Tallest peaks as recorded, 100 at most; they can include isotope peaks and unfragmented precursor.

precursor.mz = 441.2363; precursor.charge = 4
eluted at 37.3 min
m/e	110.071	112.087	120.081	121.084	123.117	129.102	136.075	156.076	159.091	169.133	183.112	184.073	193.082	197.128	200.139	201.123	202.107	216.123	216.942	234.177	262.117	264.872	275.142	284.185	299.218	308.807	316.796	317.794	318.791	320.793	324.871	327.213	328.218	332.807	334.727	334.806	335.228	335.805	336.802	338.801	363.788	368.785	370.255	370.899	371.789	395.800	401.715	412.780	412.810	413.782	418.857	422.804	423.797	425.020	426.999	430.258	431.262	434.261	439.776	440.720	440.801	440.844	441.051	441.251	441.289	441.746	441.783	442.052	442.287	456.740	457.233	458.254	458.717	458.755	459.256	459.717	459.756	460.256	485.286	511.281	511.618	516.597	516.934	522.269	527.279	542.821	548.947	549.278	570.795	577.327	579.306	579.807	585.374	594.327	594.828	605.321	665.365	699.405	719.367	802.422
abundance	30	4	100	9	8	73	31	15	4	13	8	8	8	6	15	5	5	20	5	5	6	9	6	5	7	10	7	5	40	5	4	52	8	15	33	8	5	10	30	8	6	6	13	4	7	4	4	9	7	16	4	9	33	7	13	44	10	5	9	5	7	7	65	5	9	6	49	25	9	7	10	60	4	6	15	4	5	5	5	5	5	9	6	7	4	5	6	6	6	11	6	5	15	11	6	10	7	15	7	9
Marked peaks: 193.08 y2; 434.26 y4; 665.37 y6; 802.42 y7; 401.72 y7++; 579.31 y10++; 327.21 b3; 458.25 b4; 605.32 b5; 719.37 b6; 456.74 y8-H2O++; 457.23 y8-NH3++; 570.80 y10-NH3++; 299.22 a3; 430.26 a4; 577.33 a5; 110.07 Imm-H; 112.09 Imm-R-NH3; 120.08 Imm-F; 121.08 Imm-F 13C; 328.22 b3 13C; 431.26 a4 13C; 459.26 b4 13C; 460.26 b4 13C2; 579.81 y10++ 13C
Possible identities: {"RLGMFNIQHCKKLSS": 0.99}
Elemental formula: C76H128N24O20S2
Error: -1.0 ppm
Share of listed intensity explained: 33%
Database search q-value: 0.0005
From protein: Alpha-1-antitrypsin (SERPINA1, P01009)
Residues: 247-261
Organism: Homo sapiens
Residues the ladder does not order: R1-G3, I7-Q8, C10-K11, K12-L13

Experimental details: organism=Homo sapiens. Sample details: material: tumor tissue; clinical group: clear cell renal cell carcinoma; extract: HLA class II peptides (Tü39 and L243 immunoprecipitation). No digest: the peptides were measured without adding a protease. The peptide ions were fragmented by HCD; the mass spectrometer was LTQ Orbitrap.